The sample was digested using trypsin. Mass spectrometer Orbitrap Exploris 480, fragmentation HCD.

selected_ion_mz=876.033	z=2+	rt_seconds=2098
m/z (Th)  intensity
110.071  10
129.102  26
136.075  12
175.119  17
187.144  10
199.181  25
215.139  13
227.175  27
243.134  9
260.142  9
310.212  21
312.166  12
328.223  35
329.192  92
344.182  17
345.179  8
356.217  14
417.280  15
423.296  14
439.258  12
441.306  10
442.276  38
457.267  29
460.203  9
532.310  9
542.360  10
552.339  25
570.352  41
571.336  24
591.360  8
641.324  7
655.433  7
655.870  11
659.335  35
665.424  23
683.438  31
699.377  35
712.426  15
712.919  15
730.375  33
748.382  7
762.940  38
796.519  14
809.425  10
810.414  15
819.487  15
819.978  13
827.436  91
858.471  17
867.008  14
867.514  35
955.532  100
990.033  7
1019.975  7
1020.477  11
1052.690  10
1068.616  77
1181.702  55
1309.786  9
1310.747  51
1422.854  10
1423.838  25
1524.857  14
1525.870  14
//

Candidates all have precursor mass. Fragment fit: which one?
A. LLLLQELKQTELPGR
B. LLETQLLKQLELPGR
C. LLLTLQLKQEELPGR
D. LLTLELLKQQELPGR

Answer: D (LLTLELLKQQELPGR).

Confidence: strong
Marked peaks:
175.12,y1
187.14,int(LT-CO)
199.18,a2
215.14,int(LT)
227.18,b2
243.13,int(LE)
310.21,b3-H2O
312.17,y3-NH3
328.22,b3
329.19,y3
344.18,int(TLE)
356.22,int(LEL)
423.30,b4-H2O
441.31,b4
442.28,y4
457.27,int(LTLE)
552.34,b5-H2O
570.35,b5
591.36,y10++
655.87,y11++
665.42,b6-H2O
683.44,b6
699.38,y6
712.43,y12++
762.94,y13++
796.52,b7
809.43,y7-H2O
810.41,y7-NH3
819.49,y14++
827.44,y7
867.01,precursor-H2O++
867.51,precursor-NH3++
955.53,y8
1068.62,y9
1181.70,y10
1309.79,b11
1310.75,y11
1422.85,b12
1423.84,y12
1524.86,y13
1525.87,y13 iso1